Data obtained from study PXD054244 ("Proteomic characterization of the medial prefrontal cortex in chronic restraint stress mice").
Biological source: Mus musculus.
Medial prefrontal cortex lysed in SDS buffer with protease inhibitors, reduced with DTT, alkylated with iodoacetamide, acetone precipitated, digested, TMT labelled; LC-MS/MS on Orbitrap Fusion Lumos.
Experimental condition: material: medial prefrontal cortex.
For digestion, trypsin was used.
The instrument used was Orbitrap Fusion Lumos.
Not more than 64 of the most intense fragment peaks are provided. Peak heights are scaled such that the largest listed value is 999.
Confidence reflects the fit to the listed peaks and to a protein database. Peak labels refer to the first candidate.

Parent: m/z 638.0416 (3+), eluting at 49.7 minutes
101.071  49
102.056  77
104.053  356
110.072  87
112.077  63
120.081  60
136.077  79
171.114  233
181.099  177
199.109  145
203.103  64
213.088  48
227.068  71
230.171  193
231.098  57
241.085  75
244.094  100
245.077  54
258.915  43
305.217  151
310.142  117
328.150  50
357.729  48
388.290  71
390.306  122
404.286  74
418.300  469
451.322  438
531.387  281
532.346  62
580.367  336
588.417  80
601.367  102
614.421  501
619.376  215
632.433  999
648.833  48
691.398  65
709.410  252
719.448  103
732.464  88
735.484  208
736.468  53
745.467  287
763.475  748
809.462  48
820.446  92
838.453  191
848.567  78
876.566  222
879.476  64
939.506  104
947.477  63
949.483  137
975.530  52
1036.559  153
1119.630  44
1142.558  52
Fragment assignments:
m/z 632.43: b(3)
m/z 763.48: b(4)
m/z 614.42: b(3)-H2O
m/z 418.30: b(1)
m/z 451.32: y(1)
m/z 104.05: imm. M
m/z 580.37: y(2)
m/z 745.47: b(4)-H2O
m/z 531.39: b(2)
m/z 709.41: y(3)
m/z 171.11: int. PT-CO
m/z 876.57: b(5)
m/z 735.48: a(4)
m/z 838.45: y(4)
m/z 181.10: int. PT-H2O
m/z 1036.56: y(6)
m/z 305.22: tag ion
m/z 199.11: int. PT
m/z 390.31: a(1)
m/z 939.51: y(5)
m/z 820.45: y(4)-H2O
m/z 848.57: a(5)
m/z 102.06: imm. E
m/z 691.40: y(3)-H2O
m/z 203.10: int. TE-CO
m/z 231.10: int. TE
m/z 213.09: int. TE-H2O
Peptide: [TMTpro]-ILTMIPTEEEK[TMTpro], 99%
PTMs: a TMTpro tag on the N-terminus and a TMTpro tag on K11
Elemental formula: C73[13C]14H148N14[15N]4O26S
Mass error: +7.6 ppm
Matched intensity: 74%
Backbone bonds with an ion: 10 of 10
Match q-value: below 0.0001
Protein match: FH1/FH2 domain-containing protein 3 (Fhod3, Q76LL6)
Neutral mass: 1911.103 Da
Residues whose order the peaks leave open: none